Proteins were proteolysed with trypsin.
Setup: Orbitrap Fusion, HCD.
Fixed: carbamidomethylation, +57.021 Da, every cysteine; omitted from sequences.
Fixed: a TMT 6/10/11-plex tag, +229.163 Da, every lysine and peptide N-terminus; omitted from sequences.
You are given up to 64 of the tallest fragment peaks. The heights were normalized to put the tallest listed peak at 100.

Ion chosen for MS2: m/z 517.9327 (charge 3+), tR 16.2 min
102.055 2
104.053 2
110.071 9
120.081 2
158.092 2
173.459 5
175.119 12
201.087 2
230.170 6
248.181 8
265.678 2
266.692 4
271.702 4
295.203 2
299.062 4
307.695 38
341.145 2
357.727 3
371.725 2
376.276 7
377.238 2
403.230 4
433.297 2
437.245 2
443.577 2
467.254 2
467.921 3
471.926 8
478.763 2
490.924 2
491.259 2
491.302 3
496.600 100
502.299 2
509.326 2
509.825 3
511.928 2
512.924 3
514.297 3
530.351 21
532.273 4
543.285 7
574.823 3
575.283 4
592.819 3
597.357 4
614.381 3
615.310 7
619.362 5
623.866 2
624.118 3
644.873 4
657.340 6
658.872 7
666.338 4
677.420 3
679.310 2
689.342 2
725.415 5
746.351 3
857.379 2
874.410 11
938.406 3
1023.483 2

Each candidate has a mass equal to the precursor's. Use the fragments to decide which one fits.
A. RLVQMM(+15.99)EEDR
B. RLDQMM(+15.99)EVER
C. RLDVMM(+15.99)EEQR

It's B: RLDQMM(+15.99)EVER.

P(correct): 99%
Assignments:
| m/z | ion |
|---|---|
| 102.055 | immonium E |
| 104.053 | immonium M |
| 158.092 | y1-NH3 |
| 175.119 | y1 |
| 230.170 | whole tag |
| 307.695 | b3++ |
| 371.725 | b4++ |
| 403.230 | y3 |
| 437.245 | b5++ |
| 496.600 | prec-CH4SO+++ |
| 511.928 | prec-H2O+++ |
| 532.273 | y4 |
| 575.283 | b7++ |
| 597.357 | b3-NH3 |
| 614.381 | b3 |
| 615.310 | y5-CH4SO |
| 679.310 | y5 |
| 689.342 | b9++ |
| 725.415 | b4-NH3 |
| 746.351 | y6-CH4SO |
| 874.410 | y7-CH4SO |
| 938.406 | y7 |